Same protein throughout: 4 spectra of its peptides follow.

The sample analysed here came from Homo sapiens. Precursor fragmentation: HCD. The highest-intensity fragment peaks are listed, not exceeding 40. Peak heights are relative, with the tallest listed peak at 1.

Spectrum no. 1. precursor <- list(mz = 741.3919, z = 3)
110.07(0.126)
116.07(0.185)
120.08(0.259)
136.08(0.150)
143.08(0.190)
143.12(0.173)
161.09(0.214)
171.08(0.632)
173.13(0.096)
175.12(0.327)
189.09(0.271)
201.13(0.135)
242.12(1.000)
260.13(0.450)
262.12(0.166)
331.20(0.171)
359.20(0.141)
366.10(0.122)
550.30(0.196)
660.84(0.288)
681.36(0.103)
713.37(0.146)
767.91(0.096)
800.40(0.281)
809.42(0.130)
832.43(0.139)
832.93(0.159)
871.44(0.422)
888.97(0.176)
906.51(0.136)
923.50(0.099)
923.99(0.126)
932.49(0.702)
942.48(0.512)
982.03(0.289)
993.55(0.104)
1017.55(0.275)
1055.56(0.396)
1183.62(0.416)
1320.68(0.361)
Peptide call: STAVSLETLHQLAASYFIDR (confidence 99%)
Labelled peaks:
* 110.07 = imm. H
* 120.08 = imm. F
* 136.08 = imm. Y
* 143.08 = internal AA
* 161.09 = a2
* 171.08 = b2-H2O
* 173.13 = internal SL-CO
* 175.12 = y1
* 189.09 = b2
* 201.13 = internal SL
* 242.12 = b3-H2O
* 260.13 = b3
* 331.20 = a4
* 359.20 = b4
* 550.30 = y4
* 660.84 = y11 2+
* 713.37 = y5
* 767.91 = y13 2+
* 800.40 = y6
* 832.43 = y14 2+
* 832.93 = y14 2+ 13C
* 871.44 = y7
* 888.97 = y15 2+
* 923.50 = y16-H2O 2+
* 923.99 = y16-NH3 2+
* 932.49 = y16 2+
* 942.48 = y8
* 982.03 = y17 2+
* 1017.55 = y18 2+
* 1055.56 = y9
* 1183.62 = y10
* 1320.68 = y11

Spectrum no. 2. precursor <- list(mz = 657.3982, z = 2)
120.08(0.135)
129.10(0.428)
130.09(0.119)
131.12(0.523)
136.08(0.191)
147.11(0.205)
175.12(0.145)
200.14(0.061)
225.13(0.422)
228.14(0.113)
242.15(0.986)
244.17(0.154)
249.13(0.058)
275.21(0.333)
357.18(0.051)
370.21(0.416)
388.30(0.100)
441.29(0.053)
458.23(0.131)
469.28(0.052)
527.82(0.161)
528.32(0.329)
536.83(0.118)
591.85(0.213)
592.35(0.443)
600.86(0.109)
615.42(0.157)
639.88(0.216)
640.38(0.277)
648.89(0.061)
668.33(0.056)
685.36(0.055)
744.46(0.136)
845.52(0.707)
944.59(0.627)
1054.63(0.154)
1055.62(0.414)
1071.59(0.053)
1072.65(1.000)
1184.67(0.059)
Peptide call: LQQVTENLIKK (confidence 99%)
Labelled peaks:
* 129.10 = y1-H2O
* 130.09 = y1-NH3
* 147.11 = y1
* 200.14 = internal QV-CO
* 225.13 = b2-NH3
* 228.14 = internal QV
* 242.15 = b2
* 275.21 = y2
* 357.18 = internal ENL
* 370.21 = b3
* 388.30 = y3
* 441.29 = a4
* 458.23 = internal QVTE
* 469.28 = b4
* 527.82 = y9-H2O 2+
* 528.32 = y9-NH3 2+
* 536.83 = y9 2+
* 591.85 = y10-H2O 2+
* 592.35 = y10-NH3 2+
* 600.86 = y10 2+
* 615.42 = y5
* 648.89 = prec-NH3 2+
* 744.46 = y6
* 845.52 = y7
* 944.59 = y8
* 1054.63 = y9-H2O
* 1055.62 = y9-NH3
* 1072.65 = y9

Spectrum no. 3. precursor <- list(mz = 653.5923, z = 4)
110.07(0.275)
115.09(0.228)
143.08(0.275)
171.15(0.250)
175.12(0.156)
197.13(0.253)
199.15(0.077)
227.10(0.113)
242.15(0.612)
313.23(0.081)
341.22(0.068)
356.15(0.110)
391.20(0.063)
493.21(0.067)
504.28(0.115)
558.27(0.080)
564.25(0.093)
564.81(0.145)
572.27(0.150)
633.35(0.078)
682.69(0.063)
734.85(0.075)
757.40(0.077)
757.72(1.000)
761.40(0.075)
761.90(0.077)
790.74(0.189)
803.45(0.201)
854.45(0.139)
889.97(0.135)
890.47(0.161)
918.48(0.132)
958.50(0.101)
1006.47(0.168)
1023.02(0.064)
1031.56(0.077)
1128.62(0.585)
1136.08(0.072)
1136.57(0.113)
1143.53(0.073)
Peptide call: AAVVPEQ[Deamidated]HASVAGQHPLDWLLTDR (confidence 99%)
Labelled peaks:
* 110.07 = imm. H
* 115.09 = a2
* 143.08 = b2
* 171.15 = internal VV-CO
* 175.12 = y1
* 197.13 = internal VP
* 199.15 = internal VV
* 227.10 = internal PE
* 242.15 = b3
* 313.23 = a4
* 341.22 = b4
* 356.15 = internal PEQ[Deamidated]
* 391.20 = y3
* 493.21 = internal PEQ[Deamidated]H
* 504.28 = y4
* 564.25 = internal PEQ[Deamidated]HA
* 564.81 = y9 2+
* 633.35 = y10 2+
* 757.72 = y20 3+
* 761.40 = y13 2+
* 761.90 = y13 2+ 13C
* 790.74 = y21 3+
* 803.45 = y6
* 854.45 = y15 2+
* 889.97 = y16 2+
* 890.47 = y16 2+ 13C
* 918.48 = y7
* 958.50 = y17 2+
* 1023.02 = y18 2+
* 1031.56 = y8
* 1128.62 = y9
* 1136.08 = y20 2+
* 1136.57 = y20 2+ 13C

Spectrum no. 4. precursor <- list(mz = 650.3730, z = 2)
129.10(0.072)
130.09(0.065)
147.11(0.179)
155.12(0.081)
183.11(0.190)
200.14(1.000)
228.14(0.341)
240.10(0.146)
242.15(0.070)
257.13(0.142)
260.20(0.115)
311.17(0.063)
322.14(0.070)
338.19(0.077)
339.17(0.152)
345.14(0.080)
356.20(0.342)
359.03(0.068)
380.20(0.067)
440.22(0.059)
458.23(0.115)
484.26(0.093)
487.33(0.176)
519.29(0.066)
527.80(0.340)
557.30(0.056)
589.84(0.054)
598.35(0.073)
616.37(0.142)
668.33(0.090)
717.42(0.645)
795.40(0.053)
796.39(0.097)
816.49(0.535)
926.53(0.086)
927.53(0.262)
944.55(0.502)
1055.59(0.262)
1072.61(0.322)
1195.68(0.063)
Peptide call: NLQQVTENLIK (confidence 99%)
Labelled peaks:
* 129.10 = y1-H2O
* 130.09 = y1-NH3
* 147.11 = y1
* 200.14 = a2
* 228.14 = b2
* 242.15 = internal LQ
* 257.13 = internal QQ
* 260.20 = y2
* 338.19 = b3-H2O
* 339.17 = b3-NH3
* 345.14 = internal TEN
* 356.20 = b3
* 458.23 = internal QVTE
* 484.26 = b4
* 487.33 = y4
* 527.80 = y9-H2O 2+
* 616.37 = y5
* 717.42 = y6
* 795.40 = b7-H2O
* 796.39 = b7-NH3
* 816.49 = y7
* 926.53 = y8-H2O
* 927.53 = y8-NH3
* 944.55 = y8
* 1055.59 = y9-NH3
* 1072.61 = y9

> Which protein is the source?
BMP/retinoic acid-inducible neural-specific protein 2 (BRINP2, Q9C0B6).

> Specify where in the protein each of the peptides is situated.
AAVVPEQHASVAGQHPLDWLLTDR (39-62), NLQQVTENLIK (130-140), LQQVTENLIKK (131-141), STAVSLETLHQLAASYFIDR (186-205).

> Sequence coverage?
7% (56 of 783 residues).